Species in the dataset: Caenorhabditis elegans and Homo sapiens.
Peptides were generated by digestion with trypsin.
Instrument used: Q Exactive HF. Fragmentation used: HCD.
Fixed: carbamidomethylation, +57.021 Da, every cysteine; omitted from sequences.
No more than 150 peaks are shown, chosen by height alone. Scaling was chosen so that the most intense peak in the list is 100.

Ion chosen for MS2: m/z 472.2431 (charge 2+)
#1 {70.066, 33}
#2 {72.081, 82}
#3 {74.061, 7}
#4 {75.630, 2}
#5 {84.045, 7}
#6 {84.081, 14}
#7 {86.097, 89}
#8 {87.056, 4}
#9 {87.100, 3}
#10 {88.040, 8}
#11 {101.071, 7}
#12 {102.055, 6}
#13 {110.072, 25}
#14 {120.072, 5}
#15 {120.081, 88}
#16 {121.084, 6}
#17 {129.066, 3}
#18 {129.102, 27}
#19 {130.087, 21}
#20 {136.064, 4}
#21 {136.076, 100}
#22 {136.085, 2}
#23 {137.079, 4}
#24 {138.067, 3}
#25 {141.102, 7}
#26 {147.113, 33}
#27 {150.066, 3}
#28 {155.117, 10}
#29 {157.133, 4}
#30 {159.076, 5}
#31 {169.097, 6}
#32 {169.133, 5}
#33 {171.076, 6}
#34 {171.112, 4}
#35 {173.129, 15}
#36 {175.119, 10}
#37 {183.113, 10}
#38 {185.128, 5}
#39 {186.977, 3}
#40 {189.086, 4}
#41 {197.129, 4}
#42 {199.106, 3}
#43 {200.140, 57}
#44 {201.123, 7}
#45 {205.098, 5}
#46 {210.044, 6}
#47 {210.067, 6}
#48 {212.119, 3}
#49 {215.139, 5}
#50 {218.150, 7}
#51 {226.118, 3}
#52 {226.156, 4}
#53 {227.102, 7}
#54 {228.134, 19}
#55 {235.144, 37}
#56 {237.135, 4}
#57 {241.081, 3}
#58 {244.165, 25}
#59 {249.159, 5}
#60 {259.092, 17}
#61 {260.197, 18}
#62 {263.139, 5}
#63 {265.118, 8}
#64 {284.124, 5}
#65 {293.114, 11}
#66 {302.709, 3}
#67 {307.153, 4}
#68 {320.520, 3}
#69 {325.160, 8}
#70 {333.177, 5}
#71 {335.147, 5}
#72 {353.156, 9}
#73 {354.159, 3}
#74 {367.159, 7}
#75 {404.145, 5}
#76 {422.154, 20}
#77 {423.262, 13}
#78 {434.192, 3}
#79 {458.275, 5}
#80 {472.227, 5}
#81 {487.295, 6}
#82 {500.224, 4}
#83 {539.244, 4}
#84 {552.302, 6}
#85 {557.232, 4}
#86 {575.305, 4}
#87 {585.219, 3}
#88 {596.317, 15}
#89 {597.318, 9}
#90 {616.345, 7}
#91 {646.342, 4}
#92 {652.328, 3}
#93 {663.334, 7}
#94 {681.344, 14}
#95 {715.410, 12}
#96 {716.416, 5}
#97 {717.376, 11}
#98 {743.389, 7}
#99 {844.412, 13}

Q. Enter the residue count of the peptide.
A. Number of residues: 7.

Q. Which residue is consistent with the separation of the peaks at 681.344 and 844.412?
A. The residue mass of tyrosine (Y) is 163.063, which matches the gap of 163.068.

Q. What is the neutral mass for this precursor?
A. 942.472 Da, found by subtracting 1.00728 from the m/z and multiplying the difference by 2.

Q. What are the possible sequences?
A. VYEEYLK
P(correct): 0.99

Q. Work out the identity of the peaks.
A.
* 72.081 = immonium V
* 84.045 = immonium E-H2O
* 84.081 = immonium K-NH3
* 86.097 = immonium L/I
* 87.100 = immonium L/I M+1
* 102.055 = immonium E
* 129.102 = y1-H2O+
* 130.087 = y1-NH3+
* 136.076 = immonium Y
* 137.079 = immonium Y M+1
* 147.113 = y1+
* 235.144 = a2+
* 260.197 = y2+
* 263.139 = b2+
* 404.145 = int. YEE-H2O
* 422.154 = int. YEE
* 423.262 = y3+
* 552.302 = y4+
* 585.219 = int. YEEY
* 663.334 = y5-H2O+
* 681.344 = y5+
* 844.412 = y6+
Looks chimeric with: NLAALEDAK [z=2] - y2+ 218.150, b2+ 228.134, y3+ 333.177, y5+ 575.305, y6+ 646.342, y7+ 717.376